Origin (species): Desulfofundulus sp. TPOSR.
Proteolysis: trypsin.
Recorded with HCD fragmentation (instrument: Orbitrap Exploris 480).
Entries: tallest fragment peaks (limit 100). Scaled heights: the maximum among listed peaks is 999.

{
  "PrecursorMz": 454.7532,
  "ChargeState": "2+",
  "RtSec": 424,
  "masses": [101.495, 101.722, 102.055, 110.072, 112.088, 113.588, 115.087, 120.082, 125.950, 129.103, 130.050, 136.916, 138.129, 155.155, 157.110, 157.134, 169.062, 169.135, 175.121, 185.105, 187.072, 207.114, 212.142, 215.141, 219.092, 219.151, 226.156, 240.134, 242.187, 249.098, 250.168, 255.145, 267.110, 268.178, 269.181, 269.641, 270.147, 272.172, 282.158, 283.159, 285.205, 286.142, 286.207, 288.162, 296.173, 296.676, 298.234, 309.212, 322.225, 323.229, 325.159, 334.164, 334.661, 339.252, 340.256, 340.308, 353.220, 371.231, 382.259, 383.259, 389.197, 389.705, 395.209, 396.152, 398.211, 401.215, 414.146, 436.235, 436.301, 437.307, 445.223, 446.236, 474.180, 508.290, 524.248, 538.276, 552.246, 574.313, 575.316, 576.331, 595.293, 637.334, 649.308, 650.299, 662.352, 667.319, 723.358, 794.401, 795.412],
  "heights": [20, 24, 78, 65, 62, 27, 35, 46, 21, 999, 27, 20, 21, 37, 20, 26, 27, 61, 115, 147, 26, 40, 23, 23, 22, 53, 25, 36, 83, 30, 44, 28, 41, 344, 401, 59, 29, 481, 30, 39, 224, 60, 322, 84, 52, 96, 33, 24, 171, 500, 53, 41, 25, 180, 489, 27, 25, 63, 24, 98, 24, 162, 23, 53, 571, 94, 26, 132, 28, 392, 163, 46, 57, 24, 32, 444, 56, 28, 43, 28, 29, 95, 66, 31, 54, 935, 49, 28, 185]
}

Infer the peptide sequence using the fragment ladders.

In neutral form, the 2+ precursor at m/z 454.7532 has a mass of 907.492 Da.

y-ion ladder, read starting at the C-terminus, from H2O plus a proton (19.018):
y1 175.121: +156.103 = R
y2 272.172: +97.051 = P
y3 401.215: +129.043 = E
y4 538.276: +137.061 = H
y5 667.319: +129.043 = E
y6 795.412: +128.093 = K
Last y ion to whole peptide (MH+): 113.09 = L/I

b ladder, starting at 1.007 for a proton, read from the N-terminus:
b2 242.187: +241.180 = maybe K + L/I; order not shown
b3 371.231: +129.044 = E
b4 508.290: +137.059 = H
b5 637.334: +129.044 = E
Final b -> MH+ less water: 253.15 = maybe P + R; order not shown

The matching peptide is IKEHEPR; 907.488 Da is its calculated mass. The mass differences alone cannot distinguish L from I.

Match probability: 99%
Ions assigned: 175.121 -> y1, 272.172 -> y2, 401.215 -> y3, 538.276 -> y4, 269.641 -> y4 2+, 667.319 -> y5, 334.164 -> y5 2+, 795.412 -> y6, 398.211 -> y6 2+, 242.187 -> b2, 371.231 -> b3, 508.290 -> b4, 637.334 -> b5, 157.110 -> y1-H2O, 255.145 -> y2-NH3, 649.308 -> y5-H2O, 325.159 -> y5-H2O 2+, 353.220 -> b3-H2O, 446.236 -> precursor-NH3 2+, 396.152 -> int. EHE, 524.248 -> int. KEHE, 102.055 -> Imm-E, 110.072 -> Imm-H, 112.088 -> Imm-R-NH3